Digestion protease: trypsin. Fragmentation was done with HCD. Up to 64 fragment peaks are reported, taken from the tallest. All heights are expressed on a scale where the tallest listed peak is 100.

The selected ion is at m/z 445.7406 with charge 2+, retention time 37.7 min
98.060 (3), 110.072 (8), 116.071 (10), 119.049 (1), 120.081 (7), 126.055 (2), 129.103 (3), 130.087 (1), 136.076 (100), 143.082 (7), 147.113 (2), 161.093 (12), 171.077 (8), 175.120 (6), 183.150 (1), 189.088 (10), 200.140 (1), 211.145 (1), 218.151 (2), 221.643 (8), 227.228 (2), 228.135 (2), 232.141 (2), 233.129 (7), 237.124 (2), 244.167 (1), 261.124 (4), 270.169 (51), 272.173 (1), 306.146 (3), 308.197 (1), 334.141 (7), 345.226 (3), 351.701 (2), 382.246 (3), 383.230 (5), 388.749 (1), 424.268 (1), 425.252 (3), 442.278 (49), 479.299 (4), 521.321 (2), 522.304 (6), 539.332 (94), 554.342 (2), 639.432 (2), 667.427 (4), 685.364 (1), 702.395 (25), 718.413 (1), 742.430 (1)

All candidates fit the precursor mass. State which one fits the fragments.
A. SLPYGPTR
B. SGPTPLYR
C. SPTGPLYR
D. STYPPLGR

STYPPLGR, labeled D. The number of matched b and y ions is 1 for A, 1 for B, 1 for C and 10 for D.

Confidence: 0.99
Peak annotations:
mz,ion
136.076,Imm-Y
539.332,y5
270.169,y5 2+
442.278,y4
702.395,y6
161.093,a2
189.088,b2
221.643,y4 2+
171.077,b2-H2O
233.129,int(YP-CO)
334.141,b3-H2O
522.304,y5-NH3
175.120,y1
261.124,int(YP)
345.226,y3
425.252,y4-NH3
232.141,y2
351.701,y6 2+
424.268,y4-H2O
211.145,int(PL)
183.150,int(PL-CO)
308.197,int(PPL)
685.364,y6-NH3